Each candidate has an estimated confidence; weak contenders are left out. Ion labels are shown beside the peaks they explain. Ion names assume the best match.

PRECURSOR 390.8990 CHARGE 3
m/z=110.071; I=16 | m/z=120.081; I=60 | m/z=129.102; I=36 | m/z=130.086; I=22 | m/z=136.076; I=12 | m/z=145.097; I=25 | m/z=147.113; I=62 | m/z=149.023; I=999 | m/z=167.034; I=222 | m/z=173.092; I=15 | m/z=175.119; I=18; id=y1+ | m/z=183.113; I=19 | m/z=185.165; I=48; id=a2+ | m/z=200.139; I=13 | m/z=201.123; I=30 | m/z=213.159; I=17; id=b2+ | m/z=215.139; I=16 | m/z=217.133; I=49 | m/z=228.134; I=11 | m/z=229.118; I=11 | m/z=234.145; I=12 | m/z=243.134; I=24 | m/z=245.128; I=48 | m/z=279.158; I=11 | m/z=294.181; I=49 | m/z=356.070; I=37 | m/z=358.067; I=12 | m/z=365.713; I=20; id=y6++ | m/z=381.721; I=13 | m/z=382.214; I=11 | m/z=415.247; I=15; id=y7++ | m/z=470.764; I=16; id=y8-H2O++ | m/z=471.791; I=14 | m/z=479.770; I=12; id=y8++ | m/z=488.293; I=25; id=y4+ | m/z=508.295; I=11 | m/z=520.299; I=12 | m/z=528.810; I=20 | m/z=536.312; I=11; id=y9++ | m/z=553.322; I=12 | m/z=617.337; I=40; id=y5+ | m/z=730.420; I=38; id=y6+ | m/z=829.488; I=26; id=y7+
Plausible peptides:
* VLEVLEANKR: strong, 90%
Modified residues: none
Elemental formula: C51H91N15O16
Theoretical neutral mass: 1169.6768 Da
Precursor error: -1.4 ppm
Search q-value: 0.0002
Source protein: 60 kDa chaperonin (A0A0F7SNM6)
Position in protein: 150-159
Organism: Phaffia rhodozyma
Precursor neutral mass: 1169.675 Da

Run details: The sample analysed here came from Phaffia rhodozyma. The study asks how the E3 ubiquitin ligase PTR1 regulates carotenoid, sterol and lipid metabolism in the astaxanthin-producing yeast Xanthophyllomyces dendrorhous. Ubiquitinated peptides from wild-type strain CBS 6938 cells were compared with those from a PTR1-disrupted mutant. Sample conditions: strain: CBS 6938; material: cells; time: 12 h culture; extract: K-ε-GG ubiquitin remnant peptide enrichment. Digest: trypsin. Acquisition: HCD on Q Exactive HF-X.